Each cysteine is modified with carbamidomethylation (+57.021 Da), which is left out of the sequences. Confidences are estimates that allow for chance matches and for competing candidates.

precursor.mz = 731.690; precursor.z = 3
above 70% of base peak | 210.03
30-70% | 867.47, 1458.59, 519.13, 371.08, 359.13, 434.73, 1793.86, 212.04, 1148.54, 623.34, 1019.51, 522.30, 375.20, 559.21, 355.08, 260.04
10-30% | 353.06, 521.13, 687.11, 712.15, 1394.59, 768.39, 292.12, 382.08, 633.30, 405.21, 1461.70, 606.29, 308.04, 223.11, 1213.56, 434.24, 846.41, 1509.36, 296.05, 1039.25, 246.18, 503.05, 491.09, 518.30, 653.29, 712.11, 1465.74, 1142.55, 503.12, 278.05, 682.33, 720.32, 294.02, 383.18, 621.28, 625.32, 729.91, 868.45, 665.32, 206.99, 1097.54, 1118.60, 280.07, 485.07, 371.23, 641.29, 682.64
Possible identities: {"FKEISYSNQNDPFTFEVK": 0.99}
Modified residues: none
Backbone bonds with an ion: 9 of 17
From protein: Phosphatidylinositol 4,5-bisphosphate-binding protein SLM2 (SLM2, P53955)
Taxon: Saccharomyces cerevisiae
Precursor neutral mass: 2192.048 Da
Fragment annotation: y7 867.47 | y5 623.34 | y4 522.30 | b6 768.39 | b3 405.21 | b10++ 606.29 | y7++ 434.24 | y2 246.18 | b4 518.30 | b9 1097.54

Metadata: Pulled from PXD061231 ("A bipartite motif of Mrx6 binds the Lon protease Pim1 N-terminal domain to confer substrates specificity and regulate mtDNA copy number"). The sample comes from Saccharomyces cerevisiae. The sample: material: mitochondria. Protein digestion was performed with trypsin. For these measurements the instrument was impact II. The peak lists were processed by MaxQuant, which moves fragments of known charge to their 1+ m/z.